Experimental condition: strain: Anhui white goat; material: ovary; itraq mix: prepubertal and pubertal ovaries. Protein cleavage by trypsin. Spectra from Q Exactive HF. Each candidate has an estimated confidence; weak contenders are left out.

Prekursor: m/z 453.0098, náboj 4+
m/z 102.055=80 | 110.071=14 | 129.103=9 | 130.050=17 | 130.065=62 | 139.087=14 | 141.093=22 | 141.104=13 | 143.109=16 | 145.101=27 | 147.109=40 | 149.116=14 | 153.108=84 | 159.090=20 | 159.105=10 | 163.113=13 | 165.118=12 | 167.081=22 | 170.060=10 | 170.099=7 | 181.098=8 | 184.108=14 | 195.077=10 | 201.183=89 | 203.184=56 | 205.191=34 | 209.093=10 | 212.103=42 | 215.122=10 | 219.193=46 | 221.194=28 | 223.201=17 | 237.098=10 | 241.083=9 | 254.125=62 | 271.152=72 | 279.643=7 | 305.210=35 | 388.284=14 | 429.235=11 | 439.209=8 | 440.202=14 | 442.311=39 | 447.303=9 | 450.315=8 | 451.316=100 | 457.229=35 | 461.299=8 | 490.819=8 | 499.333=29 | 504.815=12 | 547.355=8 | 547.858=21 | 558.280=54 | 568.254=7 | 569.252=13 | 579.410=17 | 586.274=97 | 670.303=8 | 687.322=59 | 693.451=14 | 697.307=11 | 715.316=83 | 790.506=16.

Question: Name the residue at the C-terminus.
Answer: K, that is, lysine.

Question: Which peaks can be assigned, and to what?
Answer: 451.32 [y1], 442.31 [y2++], 499.33 [y3++], 547.86 [y4++], 271.15 [b2], 457.23 [b3], 586.27 [b4], 715.32 [b5], 490.82 [y3-NH3++], 254.13 [b2-NH3], 440.20 [b3-NH3], 568.25 [b4-H2O], 697.31 [b5-H2O], 429.24 [a3], 558.28 [a4], 687.32 [a5], 102.06 [imm E], 159.09 [imm W], 305.21 [cleaved tag]

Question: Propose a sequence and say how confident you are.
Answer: NRWEEPNK(itraq8)K(itraq8)
Estimated probability: 99%

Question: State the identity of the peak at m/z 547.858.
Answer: The peak at m/z 547.858 comes from y4++, that is, the last 4 residues (PNKK), charge 2+.

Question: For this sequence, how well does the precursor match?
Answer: Calculation gives m/z 453.0111, hence an error of -2.9 ppm.